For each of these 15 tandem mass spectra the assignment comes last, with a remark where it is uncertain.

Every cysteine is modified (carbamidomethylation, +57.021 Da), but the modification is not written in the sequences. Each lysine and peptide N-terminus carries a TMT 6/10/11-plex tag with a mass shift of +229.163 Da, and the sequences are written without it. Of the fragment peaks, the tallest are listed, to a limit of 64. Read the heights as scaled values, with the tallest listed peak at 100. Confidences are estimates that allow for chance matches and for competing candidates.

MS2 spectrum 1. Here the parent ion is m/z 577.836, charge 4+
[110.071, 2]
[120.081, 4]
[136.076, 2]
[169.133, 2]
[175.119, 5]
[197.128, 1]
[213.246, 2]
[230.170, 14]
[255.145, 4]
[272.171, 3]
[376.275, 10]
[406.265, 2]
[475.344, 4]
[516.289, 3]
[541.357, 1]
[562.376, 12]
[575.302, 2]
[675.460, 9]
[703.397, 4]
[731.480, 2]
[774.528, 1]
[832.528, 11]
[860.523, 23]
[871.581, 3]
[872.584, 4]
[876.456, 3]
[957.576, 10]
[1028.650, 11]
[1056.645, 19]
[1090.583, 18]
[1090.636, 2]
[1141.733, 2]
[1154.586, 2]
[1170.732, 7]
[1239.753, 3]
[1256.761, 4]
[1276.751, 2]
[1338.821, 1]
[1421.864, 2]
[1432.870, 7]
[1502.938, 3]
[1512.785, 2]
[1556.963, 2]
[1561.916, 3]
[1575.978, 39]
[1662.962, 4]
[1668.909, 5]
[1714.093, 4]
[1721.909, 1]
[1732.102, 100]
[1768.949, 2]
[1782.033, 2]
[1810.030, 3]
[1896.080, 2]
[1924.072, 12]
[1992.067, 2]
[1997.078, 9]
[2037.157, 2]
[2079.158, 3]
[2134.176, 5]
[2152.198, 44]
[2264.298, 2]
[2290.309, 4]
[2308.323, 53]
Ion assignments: 175.119 is y1 +R, 272.171 is y2 +P, 876.456 is y7, 1721.909 is y13, 832.528 is b4, 1432.870 is b7 +QKD, 1561.916 is b8 +E, 1662.962 is b9 +T, 1810.030 is b10 +F, 1924.072 is b11 +N, 2037.157 is b12 +L, 255.145 is y2-NH3, 1782.033 is a10, 1896.080 is a11, 2308.323 is precursor, 120.081 is imm(F), 230.170 is intact tag
Matches:
1. KGTSQKDETFNLPR - probable
Theoretical neutral mass: 2307.3155 Da; Matched intensity: 25%; Bonds covered: 9 of 13; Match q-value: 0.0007; Species: Homo sapiens; Order not shown by the fragments: G2-S4, Q5-D7

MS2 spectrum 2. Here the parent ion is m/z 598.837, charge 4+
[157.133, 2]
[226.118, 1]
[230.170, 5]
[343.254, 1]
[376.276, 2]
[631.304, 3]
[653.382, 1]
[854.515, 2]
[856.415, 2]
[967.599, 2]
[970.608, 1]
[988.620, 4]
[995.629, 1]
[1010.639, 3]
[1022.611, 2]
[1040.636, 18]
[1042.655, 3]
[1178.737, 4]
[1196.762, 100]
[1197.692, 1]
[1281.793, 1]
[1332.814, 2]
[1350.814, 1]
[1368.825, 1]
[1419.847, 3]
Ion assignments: 631.304 is y5, 856.415 is y7 +PQ, 988.620 is b5, 1281.793 is b8 +PPV, 1368.825 is b9 +S, 970.608 is b5-H2O, 1350.814 is b9-H2O, 230.170 is intact tag
Matches:
1. AKTQTPPVSPAPQPTEER - probable
Theoretical neutral mass: 2391.3164 Da; Matched intensity: 11%; Bonds covered: 5 of 17; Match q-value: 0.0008; Species: Homo sapiens; Order not shown by the fragments: A1-T5, P6-V8, P10-A11, P12-Q13, P14-R18

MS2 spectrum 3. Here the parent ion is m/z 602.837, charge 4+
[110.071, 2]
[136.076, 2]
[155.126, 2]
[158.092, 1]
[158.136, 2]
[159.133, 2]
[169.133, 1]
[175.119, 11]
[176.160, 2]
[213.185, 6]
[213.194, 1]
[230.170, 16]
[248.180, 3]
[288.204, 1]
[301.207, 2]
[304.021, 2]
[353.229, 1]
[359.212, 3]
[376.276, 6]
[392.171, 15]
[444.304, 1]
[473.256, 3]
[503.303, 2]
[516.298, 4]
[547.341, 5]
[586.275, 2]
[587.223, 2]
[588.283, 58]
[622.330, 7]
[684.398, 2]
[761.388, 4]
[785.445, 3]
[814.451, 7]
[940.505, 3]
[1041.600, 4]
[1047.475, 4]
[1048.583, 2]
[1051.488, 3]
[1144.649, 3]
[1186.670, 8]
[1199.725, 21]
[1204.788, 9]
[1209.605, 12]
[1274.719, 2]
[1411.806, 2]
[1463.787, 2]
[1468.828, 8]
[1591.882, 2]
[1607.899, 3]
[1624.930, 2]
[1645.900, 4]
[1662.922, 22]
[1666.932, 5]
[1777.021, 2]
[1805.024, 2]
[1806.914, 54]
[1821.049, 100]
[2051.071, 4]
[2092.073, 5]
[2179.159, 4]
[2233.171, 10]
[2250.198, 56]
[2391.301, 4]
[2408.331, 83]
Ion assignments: 376.276 is y1 +K, 547.341 is y3 +GN, 684.398 is y4 +H, 785.445 is y5 +T, 1199.725 is y7 +GK, 1411.806 is y9 +PD, 1468.828 is y10 +G, 1624.930 is y11 +R, 1821.049 is y13 +PV, 359.212 is b1 +E, 473.256 is b2 +N, 588.283 is b3 +D, 940.505 is b6 +PVR, 1209.605 is b9 +GPD, 1607.899 is y11-NH3, 2408.331 is precursor, 353.229 is internal-PVR, 622.330 is internal-PVRGPD, 110.071 is imm(H), 230.170 is intact tag
Matches:
1. ENDPVRGPDGKTHGNK - confident
Theoretical neutral mass: 2407.3177 Da; Matched intensity: 54%; Bonds covered: 11 of 15; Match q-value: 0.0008; Species: Homo sapiens; Order not shown by the fragments: P4-V5, P8-D9, G10-K11, G14-N15

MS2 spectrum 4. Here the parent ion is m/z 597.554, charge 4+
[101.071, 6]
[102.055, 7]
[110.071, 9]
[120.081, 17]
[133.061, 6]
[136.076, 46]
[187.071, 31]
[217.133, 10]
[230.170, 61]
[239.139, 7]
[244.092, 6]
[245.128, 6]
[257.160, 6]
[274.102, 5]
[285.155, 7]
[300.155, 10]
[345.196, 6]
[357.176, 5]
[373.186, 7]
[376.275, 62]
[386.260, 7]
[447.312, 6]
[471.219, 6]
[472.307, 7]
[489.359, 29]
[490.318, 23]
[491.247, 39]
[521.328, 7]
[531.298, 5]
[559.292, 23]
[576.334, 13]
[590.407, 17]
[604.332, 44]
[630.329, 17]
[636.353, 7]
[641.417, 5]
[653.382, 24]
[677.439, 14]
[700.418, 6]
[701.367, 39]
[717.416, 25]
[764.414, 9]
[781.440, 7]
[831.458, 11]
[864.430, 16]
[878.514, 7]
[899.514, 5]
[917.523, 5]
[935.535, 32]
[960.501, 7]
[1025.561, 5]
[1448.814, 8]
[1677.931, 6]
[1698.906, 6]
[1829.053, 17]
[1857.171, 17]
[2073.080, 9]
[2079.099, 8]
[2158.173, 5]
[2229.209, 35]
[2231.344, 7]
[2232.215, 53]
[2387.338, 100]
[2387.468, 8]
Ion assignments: 133.061 is y1 +N, 490.318 is y2 +K, 653.382 is y3 +Y, 781.440 is y4 +Q, 1025.561 is y6 +PF, 491.247 is b2 +TC, 604.332 is b3 +L, 717.416 is b4 +L, 831.458 is b5 +N, 960.501 is b6 +E, 472.307 is y2-H2O, 636.353 is y3-NH3, 764.414 is y4-NH3, 576.334 is a3, 274.102 is internal-TGD, 357.176 is internal-LNE, 373.186 is internal-PFQ, 101.071 is imm(Q), 102.055 is imm(E), 120.081 is imm(F), 136.076 is imm(Y), 230.170 is intact tag
Matches:
1. TCLLNETGDEPFQYKN - confident
Theoretical neutral mass: 2386.1881 Da; Matched intensity: 36%; Bonds covered: 10 of 15; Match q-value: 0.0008; Species: Homo sapiens; Order not shown by the fragments: T1-C2, T7-E10, P11-F12

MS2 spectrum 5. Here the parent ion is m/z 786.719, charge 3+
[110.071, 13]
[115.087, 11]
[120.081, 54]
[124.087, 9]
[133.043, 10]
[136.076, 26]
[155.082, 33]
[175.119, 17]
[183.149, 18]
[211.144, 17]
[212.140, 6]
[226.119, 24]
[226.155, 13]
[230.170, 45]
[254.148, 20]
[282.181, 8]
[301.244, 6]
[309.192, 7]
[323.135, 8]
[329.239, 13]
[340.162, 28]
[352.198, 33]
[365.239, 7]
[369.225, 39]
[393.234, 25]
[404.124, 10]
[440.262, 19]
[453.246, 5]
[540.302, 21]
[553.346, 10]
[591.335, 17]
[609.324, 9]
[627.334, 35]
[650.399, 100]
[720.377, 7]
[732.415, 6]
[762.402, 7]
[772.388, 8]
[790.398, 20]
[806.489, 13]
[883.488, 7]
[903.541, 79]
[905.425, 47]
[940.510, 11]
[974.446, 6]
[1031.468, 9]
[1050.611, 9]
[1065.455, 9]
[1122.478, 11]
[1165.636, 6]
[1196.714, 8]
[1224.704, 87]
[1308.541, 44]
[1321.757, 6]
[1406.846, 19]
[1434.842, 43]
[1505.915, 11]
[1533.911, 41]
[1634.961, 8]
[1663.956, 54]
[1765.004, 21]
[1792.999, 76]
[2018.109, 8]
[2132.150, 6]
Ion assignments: 175.119 is y1 +R, 369.225 is y3 +PP, 440.262 is y4 +A, 553.346 is y5 +L, 650.399 is y6 +P, 806.489 is y8 +GV, 903.541 is y9 +P, 1050.611 is y10 +F, 1165.636 is y11 +D, 393.234 is b1 +Y, 540.302 is b2 +F, 627.334 is b3 +S, 790.398 is b4 +Y, 905.425 is b5 +D, 1065.455 is b6 +C, 1122.478 is b7 +G, 1308.541 is b9 +AD, 352.198 is y3-NH3, 609.324 is b3-H2O, 772.388 is b4-H2O, 365.239 is a1, 762.402 is a4, 155.082 is internal-PG, 183.149 is internal-PL-CO, 211.144 is internal-PL, 254.148 is internal-PGV, 282.181 is internal-PLA, 404.124 is internal-DCGA, 120.081 is imm(F), 133.043 is imm(C(cam)), 136.076 is imm(Y), 230.170 is intact tag
Matches:
1. YFSYDCGADFPGVPLAPPR - confident
Theoretical neutral mass: 2357.1353 Da; Matched intensity: 58%; Bonds covered: 16 of 18; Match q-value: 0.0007; Species: Homo sapiens; Order not shown by the fragments: G12-V13

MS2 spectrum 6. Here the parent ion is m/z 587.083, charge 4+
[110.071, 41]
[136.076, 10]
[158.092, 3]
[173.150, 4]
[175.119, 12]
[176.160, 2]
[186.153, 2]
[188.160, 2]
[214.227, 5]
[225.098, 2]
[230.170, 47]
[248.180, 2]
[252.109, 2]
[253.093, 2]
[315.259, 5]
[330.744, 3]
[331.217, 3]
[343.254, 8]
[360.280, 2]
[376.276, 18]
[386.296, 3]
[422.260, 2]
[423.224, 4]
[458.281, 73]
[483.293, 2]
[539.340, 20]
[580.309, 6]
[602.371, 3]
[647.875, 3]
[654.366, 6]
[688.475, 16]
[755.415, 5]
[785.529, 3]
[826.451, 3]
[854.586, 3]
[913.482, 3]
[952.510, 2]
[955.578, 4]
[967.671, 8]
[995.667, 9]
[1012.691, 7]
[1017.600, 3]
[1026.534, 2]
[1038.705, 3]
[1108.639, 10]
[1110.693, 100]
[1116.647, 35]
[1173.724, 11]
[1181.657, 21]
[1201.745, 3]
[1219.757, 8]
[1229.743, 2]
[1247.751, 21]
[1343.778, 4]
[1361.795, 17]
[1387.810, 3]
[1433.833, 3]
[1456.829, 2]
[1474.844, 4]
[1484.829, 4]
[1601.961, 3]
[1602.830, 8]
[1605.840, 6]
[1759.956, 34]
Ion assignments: 376.276 is y1 +K, 539.340 is y2 +Y, 654.366 is y3 +D, 755.415 is y4 +T, 826.451 is y5 +A, 913.482 is y6 +S, 331.217 is b1 +T, 688.475 is b2 +K, 785.529 is b3 +P, 995.667 is b5 +PL, 1110.693 is b6 +D, 1247.751 is b7 +H, 1361.795 is b8 +N, 1229.743 is b7-H2O, 1343.778 is b8-H2O, 967.671 is a5, 1219.757 is a7, 225.098 is internal-DH-CO, 252.109 is internal-HN, 253.093 is internal-DH, 423.224 is internal-PPLD, 110.071 is imm(H), 136.076 is imm(Y), 230.170 is intact tag
Matches:
1. TKPPLDHNASATDYK - confident
Theoretical neutral mass: 2344.2995 Da; Matched intensity: 53%; Bonds covered: 13 of 14; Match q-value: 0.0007; Species: Homo sapiens; Order not shown by the fragments: P4-L5

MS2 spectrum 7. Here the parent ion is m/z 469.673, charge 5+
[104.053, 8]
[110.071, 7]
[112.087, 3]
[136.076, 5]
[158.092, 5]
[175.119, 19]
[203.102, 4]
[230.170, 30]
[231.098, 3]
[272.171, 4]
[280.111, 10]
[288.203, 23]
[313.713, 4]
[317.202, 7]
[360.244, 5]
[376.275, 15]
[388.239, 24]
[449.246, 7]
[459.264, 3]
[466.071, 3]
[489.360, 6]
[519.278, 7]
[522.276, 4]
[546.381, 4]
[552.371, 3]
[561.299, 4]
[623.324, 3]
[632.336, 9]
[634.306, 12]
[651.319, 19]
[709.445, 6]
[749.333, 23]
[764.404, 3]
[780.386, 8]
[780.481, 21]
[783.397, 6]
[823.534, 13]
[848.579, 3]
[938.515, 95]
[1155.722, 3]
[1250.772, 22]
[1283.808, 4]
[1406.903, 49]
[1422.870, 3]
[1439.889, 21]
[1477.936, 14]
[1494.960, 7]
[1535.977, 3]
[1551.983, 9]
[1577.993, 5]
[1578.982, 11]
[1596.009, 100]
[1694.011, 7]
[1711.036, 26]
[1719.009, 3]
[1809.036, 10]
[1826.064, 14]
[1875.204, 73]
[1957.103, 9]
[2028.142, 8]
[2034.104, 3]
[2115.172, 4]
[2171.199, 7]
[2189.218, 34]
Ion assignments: 175.119 is y1 +R, 272.171 is y2 +P, 823.534 is y5 +PPK, 1494.960 is y9, 1596.009 is y10 +T, 1711.036 is y11 +D, 1826.064 is y12 +D, 1957.103 is y13 +M, 2028.142 is y14 +A, 317.202 is b1 +S, 388.239 is b2 +A, 519.278 is b3 +M, 634.306 is b4 +D, 749.333 is b5 +D, 158.092 is y1-NH3, 1477.936 is y9-NH3, 1577.993 is y10-H2O, 1578.982 is y10-NH3, 1694.011 is y11-NH3, 1809.036 is y12-NH3, 360.244 is a2, 466.071 is precursor-H2O^5+, 552.371 is internal-PPK, 104.053 is imm(M), 112.087 is imm(R-NH3), 230.170 is intact tag
Matches:
1. SAMDDTGTKRPPKPR - confident
Theoretical neutral mass: 2343.3301 Da; Matched intensity: 42%; Bonds covered: 9 of 14; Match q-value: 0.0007; Species: Homo sapiens; Order not shown by the fragments: G7-R10, P11-K13

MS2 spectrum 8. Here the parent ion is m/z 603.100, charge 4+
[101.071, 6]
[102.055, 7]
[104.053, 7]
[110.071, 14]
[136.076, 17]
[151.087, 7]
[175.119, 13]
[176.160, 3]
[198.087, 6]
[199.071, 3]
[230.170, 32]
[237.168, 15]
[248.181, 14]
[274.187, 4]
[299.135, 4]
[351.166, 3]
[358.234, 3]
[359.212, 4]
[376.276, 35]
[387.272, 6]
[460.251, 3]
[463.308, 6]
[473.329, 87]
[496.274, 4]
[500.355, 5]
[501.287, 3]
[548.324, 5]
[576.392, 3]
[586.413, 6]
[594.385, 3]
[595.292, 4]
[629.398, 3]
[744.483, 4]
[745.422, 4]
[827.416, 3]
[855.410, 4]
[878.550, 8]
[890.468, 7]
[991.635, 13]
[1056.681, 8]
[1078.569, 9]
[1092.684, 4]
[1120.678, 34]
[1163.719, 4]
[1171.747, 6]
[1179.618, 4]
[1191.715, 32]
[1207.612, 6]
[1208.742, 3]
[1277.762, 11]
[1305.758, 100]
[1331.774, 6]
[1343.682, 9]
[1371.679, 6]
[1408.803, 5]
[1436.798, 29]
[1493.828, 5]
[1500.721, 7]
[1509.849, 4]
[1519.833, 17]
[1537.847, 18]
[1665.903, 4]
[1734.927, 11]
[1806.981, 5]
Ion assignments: 376.276 is y1 +K, 473.329 is y2 +P, 237.168 is y2^2+, 586.413 is y3 +L, 744.483 is y5 +SA, 878.550 is b3 +QKY, 991.635 is b4 +L, 1120.678 is b5 +E, 1191.715 is b6 +A, 1305.758 is b7 +N, 1436.798 is b8 +M, 1537.847 is b9 +T, 1665.903 is b10 +Q, 1519.833 is b9-H2O, 1734.927 is b11-H2O, 1092.684 is a5, 1163.719 is a6, 1277.762 is a7, 1408.803 is a8, 1509.849 is a9, 101.071 is imm(Q), 102.055 is imm(E), 104.053 is imm(M), 136.076 is imm(Y), 230.170 is intact tag
Matches:
1. QKYLEANMTQSALPK - confident
Theoretical neutral mass: 2408.3706 Da; Matched intensity: 70%; Bonds covered: 11 of 14; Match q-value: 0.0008; Species: Homo sapiens; Order not shown by the fragments: Q1-Y3, S11-A12

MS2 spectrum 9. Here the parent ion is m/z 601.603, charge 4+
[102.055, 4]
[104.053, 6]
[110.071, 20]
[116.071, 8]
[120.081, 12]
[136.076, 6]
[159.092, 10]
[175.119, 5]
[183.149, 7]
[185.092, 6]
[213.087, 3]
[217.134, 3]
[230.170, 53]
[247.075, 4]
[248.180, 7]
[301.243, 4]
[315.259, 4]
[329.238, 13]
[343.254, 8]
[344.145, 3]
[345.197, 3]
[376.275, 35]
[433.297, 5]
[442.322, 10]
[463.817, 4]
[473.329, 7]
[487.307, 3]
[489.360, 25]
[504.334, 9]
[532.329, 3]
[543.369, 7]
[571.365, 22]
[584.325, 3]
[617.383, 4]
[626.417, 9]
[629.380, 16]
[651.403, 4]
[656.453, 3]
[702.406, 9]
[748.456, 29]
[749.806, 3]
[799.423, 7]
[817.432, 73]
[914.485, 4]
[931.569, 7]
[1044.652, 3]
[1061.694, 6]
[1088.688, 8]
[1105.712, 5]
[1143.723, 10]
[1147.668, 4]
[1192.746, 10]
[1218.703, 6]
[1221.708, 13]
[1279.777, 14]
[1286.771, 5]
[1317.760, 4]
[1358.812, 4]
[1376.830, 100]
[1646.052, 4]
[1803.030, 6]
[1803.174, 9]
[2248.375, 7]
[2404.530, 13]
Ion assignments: 376.275 is y1 +K, 504.334 is y2 +Q, 651.403 is y3 +F, 748.456 is y4 +P, 1105.712 is y5 +K, 1192.746 is y6 +S, 1279.777 is y7 +S, 1376.830 is y8 +P, 329.238 is b1 +V, 442.322 is b2 +L, 571.365 is b3 +E, 702.406 is b4 +M, 817.432 is b5 +D, 914.485 is b6 +P, 487.307 is y2-NH3, 1088.688 is y5-NH3, 1358.812 is y8-H2O, 799.423 is b5-H2O, 301.243 is a1, 543.369 is a3, 185.092 is internal-PS, 213.087 is internal-DP, 247.075 is internal-MD, 532.329 is internal-SSK, 629.380 is internal-PSSK, 102.055 is imm(E), 104.053 is imm(M), 120.081 is imm(F), 230.170 is intact tag
Matches:
1. VLEMDPLPSSKPFQK - confident
Theoretical neutral mass: 2402.3852 Da; Matched intensity: 66%; Bonds covered: 14 of 14; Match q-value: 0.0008; Species: Homo sapiens; Order not shown by the fragments: none

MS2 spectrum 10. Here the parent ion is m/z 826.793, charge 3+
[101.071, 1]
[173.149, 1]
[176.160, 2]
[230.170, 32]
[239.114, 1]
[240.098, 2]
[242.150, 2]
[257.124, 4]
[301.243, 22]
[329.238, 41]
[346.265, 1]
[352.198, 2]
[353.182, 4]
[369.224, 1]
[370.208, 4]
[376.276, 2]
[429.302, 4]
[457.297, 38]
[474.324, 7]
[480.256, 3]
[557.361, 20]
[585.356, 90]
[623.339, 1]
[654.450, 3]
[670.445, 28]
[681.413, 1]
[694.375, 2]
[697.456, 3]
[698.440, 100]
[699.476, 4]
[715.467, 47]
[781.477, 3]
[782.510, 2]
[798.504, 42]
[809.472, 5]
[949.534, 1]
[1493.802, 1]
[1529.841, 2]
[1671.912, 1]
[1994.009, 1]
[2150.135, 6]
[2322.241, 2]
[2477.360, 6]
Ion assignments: 376.276 is y1 +K, 623.339 is y3 +SC, 694.375 is y4 +A, 949.534 is y7 +AAI, 2150.135 is y16, 329.238 is b1 +V, 1529.841 is b10, 1671.912 is b12 +AA, 301.243 is a1, 101.071 is imm(Q), 230.170 is intact tag
Matches:
1. VPQATKAEMDAAIASCK - probable
Theoretical neutral mass: 2477.3591 Da; Matched intensity: 20%; Bonds covered: 6 of 16; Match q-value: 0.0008; Species: Homo sapiens; Order not shown by the fragments: P2-D10, S15-C16

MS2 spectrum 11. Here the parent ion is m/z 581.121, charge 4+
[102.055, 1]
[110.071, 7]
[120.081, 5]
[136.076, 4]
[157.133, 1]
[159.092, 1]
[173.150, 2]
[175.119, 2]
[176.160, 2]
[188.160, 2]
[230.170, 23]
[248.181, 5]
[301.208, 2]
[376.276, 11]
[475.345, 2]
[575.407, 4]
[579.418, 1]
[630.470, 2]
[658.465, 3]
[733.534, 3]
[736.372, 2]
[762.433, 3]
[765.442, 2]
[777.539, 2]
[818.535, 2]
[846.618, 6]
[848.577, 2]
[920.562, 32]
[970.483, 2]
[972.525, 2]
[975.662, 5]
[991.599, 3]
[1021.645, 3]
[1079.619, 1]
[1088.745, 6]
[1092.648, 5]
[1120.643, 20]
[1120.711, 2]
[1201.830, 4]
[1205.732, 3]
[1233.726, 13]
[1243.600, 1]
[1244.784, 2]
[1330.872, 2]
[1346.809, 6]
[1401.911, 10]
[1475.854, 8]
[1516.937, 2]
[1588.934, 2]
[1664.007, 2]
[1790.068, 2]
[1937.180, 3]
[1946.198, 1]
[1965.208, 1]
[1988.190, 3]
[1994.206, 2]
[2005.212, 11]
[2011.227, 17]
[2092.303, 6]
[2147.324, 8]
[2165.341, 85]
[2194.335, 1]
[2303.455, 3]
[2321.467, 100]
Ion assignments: 376.276 is y1 +K, 733.534 is y2 +K, 846.618 is y3 +I, 975.662 is y4 +E, 1088.745 is y5 +L, 1201.830 is y6 +L, 1330.872 is y7 +E, 1401.911 is y8 +A, 1516.937 is y9 +D, 1664.007 is y10 +F, 301.208 is b1 +A, 658.465 is b2 +K, 920.562 is b4 +FD, 991.599 is b5 +A, 1120.643 is b6 +E, 1233.726 is b7 +L, 1346.809 is b8 +L, 1475.854 is b9 +E, 1588.934 is b10 +I, 1946.198 is b11 +K, 630.470 is a2, 777.539 is a3, 1092.648 is a6, 1205.732 is a7, 2321.467 is precursor, 102.055 is imm(E), 120.081 is imm(F), 230.170 is intact tag
Matches:
1. AKFDAELLEIKK - confident
Theoretical neutral mass: 2320.4541 Da; Matched intensity: 58%; Bonds covered: 11 of 11; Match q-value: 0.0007; Species: Homo sapiens; Order not shown by the fragments: none

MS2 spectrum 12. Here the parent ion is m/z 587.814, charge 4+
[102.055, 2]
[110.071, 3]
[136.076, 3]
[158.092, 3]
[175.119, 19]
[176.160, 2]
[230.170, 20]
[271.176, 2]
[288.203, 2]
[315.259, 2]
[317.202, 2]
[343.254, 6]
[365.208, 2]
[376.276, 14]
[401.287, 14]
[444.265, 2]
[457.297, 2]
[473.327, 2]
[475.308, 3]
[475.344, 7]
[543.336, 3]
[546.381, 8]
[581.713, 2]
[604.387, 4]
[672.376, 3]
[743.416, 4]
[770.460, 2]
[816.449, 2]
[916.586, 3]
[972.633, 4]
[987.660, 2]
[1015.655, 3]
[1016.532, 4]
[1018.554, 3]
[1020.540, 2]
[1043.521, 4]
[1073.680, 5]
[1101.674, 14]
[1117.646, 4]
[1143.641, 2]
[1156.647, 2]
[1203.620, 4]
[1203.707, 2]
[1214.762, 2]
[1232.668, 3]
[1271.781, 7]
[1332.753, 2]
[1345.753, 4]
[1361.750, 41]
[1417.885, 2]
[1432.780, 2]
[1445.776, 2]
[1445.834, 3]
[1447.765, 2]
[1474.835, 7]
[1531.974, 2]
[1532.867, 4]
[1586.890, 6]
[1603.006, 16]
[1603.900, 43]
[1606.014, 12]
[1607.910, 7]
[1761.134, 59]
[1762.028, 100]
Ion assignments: 376.276 is y1 +K, 475.344 is y2 +V, 1117.646 is y7, 1232.668 is y8 +D, 1345.753 is y9 +L, 1432.780 is y10 +S, 444.265 is b2 +DV, 743.416 is y11-H2O^2+, 317.202 is a1, 102.055 is imm(E), 230.170 is intact tag
Matches:
1. DVQGTDASLDEELDRVK - probable
Theoretical neutral mass: 2347.2273 Da; Matched intensity: 12%; Bonds covered: 7 of 16; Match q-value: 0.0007; Species: Homo sapiens; Order not shown by the fragments: D1-V2, Q3-A7, E11-R15

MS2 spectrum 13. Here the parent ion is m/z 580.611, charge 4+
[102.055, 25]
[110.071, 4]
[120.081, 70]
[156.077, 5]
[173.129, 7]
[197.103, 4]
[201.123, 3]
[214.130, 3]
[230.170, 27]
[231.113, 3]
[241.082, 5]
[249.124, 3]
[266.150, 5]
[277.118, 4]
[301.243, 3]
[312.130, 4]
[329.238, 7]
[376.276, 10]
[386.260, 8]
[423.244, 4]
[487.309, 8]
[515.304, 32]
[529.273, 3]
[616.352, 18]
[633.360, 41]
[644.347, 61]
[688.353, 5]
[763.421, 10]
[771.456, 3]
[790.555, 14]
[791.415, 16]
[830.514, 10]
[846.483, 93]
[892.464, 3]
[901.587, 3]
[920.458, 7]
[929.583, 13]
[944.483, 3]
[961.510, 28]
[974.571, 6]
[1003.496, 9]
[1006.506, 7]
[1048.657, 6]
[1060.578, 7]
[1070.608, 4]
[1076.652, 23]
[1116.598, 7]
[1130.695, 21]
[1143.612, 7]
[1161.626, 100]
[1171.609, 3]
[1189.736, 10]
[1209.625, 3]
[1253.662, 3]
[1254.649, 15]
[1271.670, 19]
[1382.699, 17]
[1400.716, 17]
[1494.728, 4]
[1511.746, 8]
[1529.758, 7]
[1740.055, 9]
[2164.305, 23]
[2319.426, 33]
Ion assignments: 376.276 is y1 +K, 790.555 is y3 +GK, 1130.695 is y6 +PQD, 830.514 is b3 +NKE, 929.583 is b4 +V, 1076.652 is b5 +F, 1189.736 is b6 +I, 901.587 is a4, 1048.657 is a5, 2319.426 is precursor, 102.055 is imm(E), 120.081 is imm(F), 230.170 is intact tag
Matches:
1. NKEVFIPQDGKK - confident
Theoretical neutral mass: 2318.4133 Da; Matched intensity: 28%; Bonds covered: 6 of 11; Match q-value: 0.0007; Species: Homo sapiens; Order not shown by the fragments: N1-E3, P7-D9, G10-K11

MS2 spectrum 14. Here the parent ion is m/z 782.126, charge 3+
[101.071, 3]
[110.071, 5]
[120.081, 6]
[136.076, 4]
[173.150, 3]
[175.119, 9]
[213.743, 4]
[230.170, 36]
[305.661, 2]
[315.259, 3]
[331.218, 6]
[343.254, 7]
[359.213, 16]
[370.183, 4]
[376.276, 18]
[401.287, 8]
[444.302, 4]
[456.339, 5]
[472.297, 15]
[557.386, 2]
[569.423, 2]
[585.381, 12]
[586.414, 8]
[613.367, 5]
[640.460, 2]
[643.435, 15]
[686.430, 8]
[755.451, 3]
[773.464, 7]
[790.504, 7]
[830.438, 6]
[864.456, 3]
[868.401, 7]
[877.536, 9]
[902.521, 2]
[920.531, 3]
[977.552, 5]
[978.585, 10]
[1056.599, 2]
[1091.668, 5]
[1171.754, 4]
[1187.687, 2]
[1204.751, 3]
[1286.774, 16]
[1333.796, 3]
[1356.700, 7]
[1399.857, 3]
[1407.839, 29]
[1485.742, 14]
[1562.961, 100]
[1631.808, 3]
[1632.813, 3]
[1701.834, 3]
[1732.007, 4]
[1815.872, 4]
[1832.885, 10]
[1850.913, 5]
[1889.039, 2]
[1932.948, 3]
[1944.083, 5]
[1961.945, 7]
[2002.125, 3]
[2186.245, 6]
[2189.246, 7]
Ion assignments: 175.119 is y1 +R, 401.287 is y3 +LI, 613.367 is y5 +PD, 1889.039 is y15, 2002.125 is y16 +L, 343.254 is b1 +L, 456.339 is b2 +L, 569.423 is b3 +L, 640.460 is b4 +A, 1732.007 is b12, 1944.083 is b14 +PD, 315.259 is a1, 120.081 is imm(F), 230.170 is intact tag
Matches:
1. LLLASFKNEGAEPDLIR - probable
Theoretical neutral mass: 2343.3568 Da; Matched intensity: 19%; Bonds covered: 7 of 16; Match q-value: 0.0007; Species: Homo sapiens; Order not shown by the fragments: S5-E12, P13-D14

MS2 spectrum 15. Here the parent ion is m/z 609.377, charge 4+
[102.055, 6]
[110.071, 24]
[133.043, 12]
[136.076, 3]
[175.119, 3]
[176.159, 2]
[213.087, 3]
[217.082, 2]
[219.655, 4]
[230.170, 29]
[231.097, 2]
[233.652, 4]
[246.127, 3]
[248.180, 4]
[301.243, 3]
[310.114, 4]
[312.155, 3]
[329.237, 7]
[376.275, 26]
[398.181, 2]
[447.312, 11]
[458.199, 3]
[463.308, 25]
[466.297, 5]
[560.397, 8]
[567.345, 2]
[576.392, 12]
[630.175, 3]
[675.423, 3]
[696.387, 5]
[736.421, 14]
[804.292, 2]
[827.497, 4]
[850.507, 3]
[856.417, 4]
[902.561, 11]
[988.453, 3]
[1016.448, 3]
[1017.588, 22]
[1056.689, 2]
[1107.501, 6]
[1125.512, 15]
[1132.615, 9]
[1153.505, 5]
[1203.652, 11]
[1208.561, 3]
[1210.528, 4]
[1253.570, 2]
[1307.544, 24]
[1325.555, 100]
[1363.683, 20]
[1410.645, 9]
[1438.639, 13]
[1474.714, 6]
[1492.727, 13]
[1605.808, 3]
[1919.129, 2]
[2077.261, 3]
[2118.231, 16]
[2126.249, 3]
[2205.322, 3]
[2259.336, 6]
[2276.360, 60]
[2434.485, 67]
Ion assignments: 376.275 is y1 +K, 2077.261 is y12, 2434.485 is precursor, 102.055 is imm(E), 230.170 is intact tag
Matches:
1. QAAKTEIEKLQMK - possible

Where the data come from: Sample species: Homo sapiens. Protein digestion was performed with trypsin. Instrument of acquisition: Q Exactive HF-X. The software merged each recognised isotope cluster into one peak at charge 1.